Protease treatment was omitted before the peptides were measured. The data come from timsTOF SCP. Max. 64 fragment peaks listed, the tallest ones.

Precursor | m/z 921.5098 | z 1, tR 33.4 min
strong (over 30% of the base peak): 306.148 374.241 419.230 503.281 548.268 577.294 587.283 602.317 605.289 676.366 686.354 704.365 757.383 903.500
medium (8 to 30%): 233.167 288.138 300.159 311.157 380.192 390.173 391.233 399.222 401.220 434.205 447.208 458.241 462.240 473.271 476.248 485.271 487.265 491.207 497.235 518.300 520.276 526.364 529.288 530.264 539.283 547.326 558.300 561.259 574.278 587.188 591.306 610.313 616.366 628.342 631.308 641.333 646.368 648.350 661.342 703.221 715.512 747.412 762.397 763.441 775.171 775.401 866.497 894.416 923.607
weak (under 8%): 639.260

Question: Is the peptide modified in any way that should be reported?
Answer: No, none to report.

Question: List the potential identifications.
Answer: GTFLEGVAK
Certainty: very high

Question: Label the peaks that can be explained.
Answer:
m/z 300.159: internal LEG
m/z 306.148: b3
m/z 374.241: y4
m/z 391.233: a4
m/z 399.222: internal LEGV
m/z 401.220: b4-H2O
m/z 419.230: b4
m/z 485.271: y5-H2O
m/z 503.281: y5
m/z 520.276: a5
m/z 530.264: b5-H2O
m/z 548.268: b5
m/z 577.294: a6
m/z 587.283: b6-H2O
m/z 605.289: b6
m/z 616.366: y6
m/z 676.366: a7
m/z 686.354: b7-H2O
m/z 704.365: b7
m/z 747.412: a8
m/z 757.383: b8-H2O
m/z 763.441: y7
m/z 775.401: b8
m/z 903.500: parent-H2O

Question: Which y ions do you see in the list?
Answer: y4, y5, y6 and y7.

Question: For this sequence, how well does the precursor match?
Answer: The mass error is +6.3 ppm, as the calculated m/z is 921.5040.

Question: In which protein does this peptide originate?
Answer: NADH dehydrogenase [ubiquinone] 1 alpha subcomplex subunit 11 (NDUFA11, Q86Y39), residues 47 to 55.

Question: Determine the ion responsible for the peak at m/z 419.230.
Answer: m/z 419.230: b4, the first 4 residues (GTFL), charge 1+.